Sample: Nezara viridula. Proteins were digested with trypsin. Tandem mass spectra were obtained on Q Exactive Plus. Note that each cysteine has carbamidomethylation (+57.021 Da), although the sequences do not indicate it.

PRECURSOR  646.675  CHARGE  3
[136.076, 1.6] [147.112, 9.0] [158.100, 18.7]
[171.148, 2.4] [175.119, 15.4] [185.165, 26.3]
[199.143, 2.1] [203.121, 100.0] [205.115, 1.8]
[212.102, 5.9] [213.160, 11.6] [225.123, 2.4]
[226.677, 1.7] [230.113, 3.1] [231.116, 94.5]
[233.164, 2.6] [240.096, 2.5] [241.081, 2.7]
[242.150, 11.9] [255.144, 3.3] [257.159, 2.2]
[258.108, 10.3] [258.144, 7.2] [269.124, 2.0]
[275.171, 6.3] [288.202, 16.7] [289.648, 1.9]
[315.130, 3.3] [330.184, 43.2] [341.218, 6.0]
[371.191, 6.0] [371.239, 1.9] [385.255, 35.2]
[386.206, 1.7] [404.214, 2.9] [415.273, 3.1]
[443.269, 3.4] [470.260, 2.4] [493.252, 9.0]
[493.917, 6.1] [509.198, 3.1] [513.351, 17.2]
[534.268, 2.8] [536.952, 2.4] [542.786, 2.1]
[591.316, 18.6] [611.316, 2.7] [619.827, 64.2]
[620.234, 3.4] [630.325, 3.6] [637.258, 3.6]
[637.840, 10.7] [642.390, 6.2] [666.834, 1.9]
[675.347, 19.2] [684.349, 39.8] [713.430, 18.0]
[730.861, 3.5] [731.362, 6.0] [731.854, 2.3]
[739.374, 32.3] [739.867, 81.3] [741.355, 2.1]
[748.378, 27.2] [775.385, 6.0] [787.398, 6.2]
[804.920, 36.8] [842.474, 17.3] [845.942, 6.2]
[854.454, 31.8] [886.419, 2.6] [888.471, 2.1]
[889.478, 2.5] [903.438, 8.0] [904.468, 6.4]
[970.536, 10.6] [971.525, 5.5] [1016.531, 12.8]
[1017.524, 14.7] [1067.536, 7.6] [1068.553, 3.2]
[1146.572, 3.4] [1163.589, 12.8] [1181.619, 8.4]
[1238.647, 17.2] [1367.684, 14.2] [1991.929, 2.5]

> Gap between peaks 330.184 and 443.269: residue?
Here the gap is 113.085, a match for leucine or isoleucine (L/I) with its residue mass of 113.084.

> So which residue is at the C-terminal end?
Arginine (R).

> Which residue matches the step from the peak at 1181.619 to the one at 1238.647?
The peaks are 57.028 apart, matching glycine (G) with residue mass 57.021.

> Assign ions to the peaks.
{"175.119": "y1 +R", "288.202": "y2 +L", "385.255": "y3 +P", "513.351": "y4 +K", "642.390": "y5 +E", "713.430": "y6 +A", "842.474": "y7 +E", "970.536": "y8 +Q", "542.786": "y9^2 +N", "1181.619": "y10 +P", "591.316": "y10^2", "1238.647": "y11 +G", "619.827": "y11^2", "1367.684": "y12 +E", "684.349": "y12^2", "748.378": "y13^2 +Q", "804.920": "y14^2 +I", "536.952": "y14^3", "231.116": "b2 +MV", "330.184": "b3 +V", "443.269": "b4 +I", "611.316": "y11-NH3^2", "675.347": "y12-H2O^2", "739.867": "y13-NH3^2", "845.942": "y15-NH3^2", "739.374": "b7-H2O", "203.121": "a2", "415.273": "a4", "171.148": "internal VV-CO", "185.165": "internal VI-CO", "199.143": "internal VV", "212.102": "internal PN", "213.160": "internal VI", "230.113": "internal QE-CO", "240.096": "internal QE-H2O", "242.150": "internal IQ", "258.108": "internal QE", "258.144": "internal EK", "269.124": "internal GPN", "315.130": "internal QEG", "341.218": "internal VIQ", "371.191": "internal IQE", "470.260": "internal VIQE"}

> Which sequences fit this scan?
MVVIQEGPNQEAEKPLR
P(correct): 0.99
Next best: none